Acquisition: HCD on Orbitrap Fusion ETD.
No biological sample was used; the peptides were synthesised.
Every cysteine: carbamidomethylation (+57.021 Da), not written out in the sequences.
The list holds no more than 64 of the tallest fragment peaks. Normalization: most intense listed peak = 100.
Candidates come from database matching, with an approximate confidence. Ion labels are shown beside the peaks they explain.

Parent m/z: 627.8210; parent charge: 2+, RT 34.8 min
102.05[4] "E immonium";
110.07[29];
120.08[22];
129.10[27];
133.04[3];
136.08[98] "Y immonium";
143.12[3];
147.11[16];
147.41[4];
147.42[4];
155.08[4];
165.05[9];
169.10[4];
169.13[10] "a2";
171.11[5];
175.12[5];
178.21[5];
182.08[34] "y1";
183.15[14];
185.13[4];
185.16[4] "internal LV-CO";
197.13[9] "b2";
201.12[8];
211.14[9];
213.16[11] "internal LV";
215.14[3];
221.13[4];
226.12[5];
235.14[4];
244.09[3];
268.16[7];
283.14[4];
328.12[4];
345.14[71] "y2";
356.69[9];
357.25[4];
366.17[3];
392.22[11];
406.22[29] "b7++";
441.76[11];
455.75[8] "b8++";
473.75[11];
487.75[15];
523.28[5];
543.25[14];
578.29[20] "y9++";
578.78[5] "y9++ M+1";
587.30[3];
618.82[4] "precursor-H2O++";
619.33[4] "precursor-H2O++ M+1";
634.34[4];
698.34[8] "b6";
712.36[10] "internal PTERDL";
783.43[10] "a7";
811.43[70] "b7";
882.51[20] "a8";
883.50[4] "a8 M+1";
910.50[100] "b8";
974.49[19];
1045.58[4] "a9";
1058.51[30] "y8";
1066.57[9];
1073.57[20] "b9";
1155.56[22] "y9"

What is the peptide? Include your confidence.
VPTERDLVYY (confidence 0.99)

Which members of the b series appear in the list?
b2, b6, b7, b8 and b9.

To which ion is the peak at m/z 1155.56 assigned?
The peak at m/z 1155.56 is assigned to y9, which represents the last 9 residues (PTERDLVYY), charge 1+.

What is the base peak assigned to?
Assignment for m/z 910.50: b8, i.e. the first 8 residues (VPTERDLV), charge 1+.